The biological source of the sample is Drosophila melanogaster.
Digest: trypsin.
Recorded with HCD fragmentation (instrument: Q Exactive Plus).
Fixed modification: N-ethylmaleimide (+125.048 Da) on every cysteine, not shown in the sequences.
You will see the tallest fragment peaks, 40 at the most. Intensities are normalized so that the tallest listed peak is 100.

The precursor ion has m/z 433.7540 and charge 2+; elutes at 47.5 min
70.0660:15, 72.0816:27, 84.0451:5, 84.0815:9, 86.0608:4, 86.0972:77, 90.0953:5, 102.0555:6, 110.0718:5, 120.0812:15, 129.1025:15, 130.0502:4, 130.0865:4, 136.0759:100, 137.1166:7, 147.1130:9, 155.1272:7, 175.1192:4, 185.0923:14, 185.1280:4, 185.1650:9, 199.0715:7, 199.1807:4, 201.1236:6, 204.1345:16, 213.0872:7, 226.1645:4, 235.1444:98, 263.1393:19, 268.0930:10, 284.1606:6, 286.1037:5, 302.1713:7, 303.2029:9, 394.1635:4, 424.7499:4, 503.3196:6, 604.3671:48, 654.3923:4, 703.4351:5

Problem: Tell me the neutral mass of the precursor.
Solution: By the relation M = (m/z − 1.00728) × 2, M is 865.493 Da.

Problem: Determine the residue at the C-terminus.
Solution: Lysine, written K.

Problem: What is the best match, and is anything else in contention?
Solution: YVTSLVGK 0.99

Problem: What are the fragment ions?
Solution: 147.1130 y1, 204.1345 y2, 303.2029 y3, 503.3196 y5, 604.3671 y6, 703.4351 y7, 263.1393 b2, 129.1025 y1-H2O, 130.0865 y1-NH3, 235.1444 a2, 424.7499 parent-H2O++, 201.1236 VT internal, 284.1606 TSL-H2O internal, 302.1713 TSL internal, 72.0816 Imm-V, 84.0815 Imm-K-NH3, 86.0972 Imm-L/I, 136.0759 Imm-Y

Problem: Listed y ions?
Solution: y1, y2, y3, y5, y6 and y7.

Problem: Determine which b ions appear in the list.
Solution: b2.

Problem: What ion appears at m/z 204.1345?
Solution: The ion observed at m/z 204.1345 is y2. It represents the last 2 residues (GK), charge 1+.

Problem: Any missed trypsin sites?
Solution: Zero.